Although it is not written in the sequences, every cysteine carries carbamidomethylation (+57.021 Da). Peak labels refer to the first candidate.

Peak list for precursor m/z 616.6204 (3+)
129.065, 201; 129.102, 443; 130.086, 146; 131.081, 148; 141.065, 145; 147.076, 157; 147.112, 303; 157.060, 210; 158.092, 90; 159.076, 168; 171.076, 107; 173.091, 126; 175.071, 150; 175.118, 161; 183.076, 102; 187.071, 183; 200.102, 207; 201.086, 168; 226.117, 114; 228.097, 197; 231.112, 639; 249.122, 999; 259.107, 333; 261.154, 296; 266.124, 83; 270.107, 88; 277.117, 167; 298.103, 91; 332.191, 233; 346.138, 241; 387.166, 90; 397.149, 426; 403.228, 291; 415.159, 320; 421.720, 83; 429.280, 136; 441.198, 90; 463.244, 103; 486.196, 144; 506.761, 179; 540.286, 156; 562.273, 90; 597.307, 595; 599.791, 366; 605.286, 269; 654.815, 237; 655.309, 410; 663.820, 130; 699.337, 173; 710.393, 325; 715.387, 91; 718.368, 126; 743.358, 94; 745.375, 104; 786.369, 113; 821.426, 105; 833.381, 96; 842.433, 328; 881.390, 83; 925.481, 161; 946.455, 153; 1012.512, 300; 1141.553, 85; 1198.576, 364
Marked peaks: 147.112 y(1), 261.154 y(2), 131.081 y(2)++, 332.191 y(3), 403.228 y(4), 540.286 y(5), 597.307 y(6), 710.393 y(7), 925.481 y(9), 463.244 y(9)++, 1012.512 y(10), 506.761 y(10)++, 1141.553 y(11), 1198.576 y(12), 599.791 y(12)++, 663.820 y(13)++, 699.337 y(14)++, 786.369 y(16)++, 277.117 b(2), 129.102 y(1)-H2O, 130.086 y(1)-NH3, 821.426 y(8)-NH3, 562.273 y(11)-H2O++, 654.815 y(13)-H2O++, 655.309 y(13)-NH3++, 259.107 b(2)-H2O, 346.138 b(3)-H2O, 249.122 a(2), 141.065 internal-SA-H2O, 147.076 internal-SS-CO, 157.060 internal-SS-H2O, 159.076 internal-SA, 175.071 internal-SS, 187.071 internal-GE, 200.102 internal-AQ, 266.124 internal-GHA
Hits:
1. EFSSAQGESSQLGHAANK	very high, 99%
Chemical formula: C76H118N24O30 | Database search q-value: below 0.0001 | Protein match: Specifically androgen-regulated gene protein-like (LOC115584679, A0A671Y3W9) | Location: 500-517 | Species: Sparus aurata | Precursor neutral mass: 1846.839 Da | Residues the ladder does not order: E1-F2, S10-Q11

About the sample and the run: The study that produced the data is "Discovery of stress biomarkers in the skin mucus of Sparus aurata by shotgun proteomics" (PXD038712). Derived from Sparus aurata. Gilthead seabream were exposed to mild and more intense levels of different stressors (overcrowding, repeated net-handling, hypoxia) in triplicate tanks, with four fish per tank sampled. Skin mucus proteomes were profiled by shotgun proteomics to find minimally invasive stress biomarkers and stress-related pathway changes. Sample details: material: skin mucus; treatment: hypoxia. Protease: trypsin. Instrument used: Q Exactive.